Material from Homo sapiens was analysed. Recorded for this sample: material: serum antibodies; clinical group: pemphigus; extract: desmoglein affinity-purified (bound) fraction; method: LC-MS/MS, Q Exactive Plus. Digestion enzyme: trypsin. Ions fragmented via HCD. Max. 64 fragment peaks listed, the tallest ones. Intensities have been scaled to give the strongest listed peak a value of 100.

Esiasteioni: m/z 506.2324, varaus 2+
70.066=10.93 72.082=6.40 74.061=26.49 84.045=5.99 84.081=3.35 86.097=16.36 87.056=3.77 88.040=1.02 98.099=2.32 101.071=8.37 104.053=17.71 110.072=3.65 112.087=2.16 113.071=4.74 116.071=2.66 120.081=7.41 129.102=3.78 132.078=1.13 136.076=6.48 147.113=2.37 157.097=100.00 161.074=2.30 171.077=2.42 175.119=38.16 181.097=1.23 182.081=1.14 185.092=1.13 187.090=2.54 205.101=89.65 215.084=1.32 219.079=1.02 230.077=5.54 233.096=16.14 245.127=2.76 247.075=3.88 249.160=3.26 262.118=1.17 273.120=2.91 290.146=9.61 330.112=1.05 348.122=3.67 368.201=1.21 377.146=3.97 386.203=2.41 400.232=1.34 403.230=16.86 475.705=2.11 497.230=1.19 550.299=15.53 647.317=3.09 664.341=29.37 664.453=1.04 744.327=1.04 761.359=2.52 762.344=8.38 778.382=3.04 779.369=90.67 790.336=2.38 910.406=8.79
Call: TMN(deam)NFLDR
Confidence in the match: confident, 99%
Formula: C42H66N12O15S
Theoretical neutral mass: 1010.4491 Da
Backbone bonds with an ion: 7 of 7
Species: Homo sapiens
Precursor neutral mass: 1010.450 Da
Annotation: 74.061 a1, 86.097 imm. L/I, 87.056 imm. N, 88.040 imm. D, 104.053 imm. M, 112.087 imm. R-NH3, 120.081 imm. F, 175.119 y1, 205.101 a2, 215.084 b2-H2O, 219.079 int. MN(deam)-CO, 230.077 int. N(deam)N, 233.096 b2, 247.075 int. MN(deam), 262.118 int. NF, 273.120 y2-NH3, 290.146 y2, 330.112 b3-H2O, 348.122 b3, 377.146 int. N(deam)NF, 386.203 y3-NH3, 403.230 y3, 497.230 p-H2O²⁺, 550.299 y4, 647.317 y5-NH3, 664.341 y5, 761.359 y6-H2O, 762.344 y6-NH3, 779.369 y6, 910.406 y7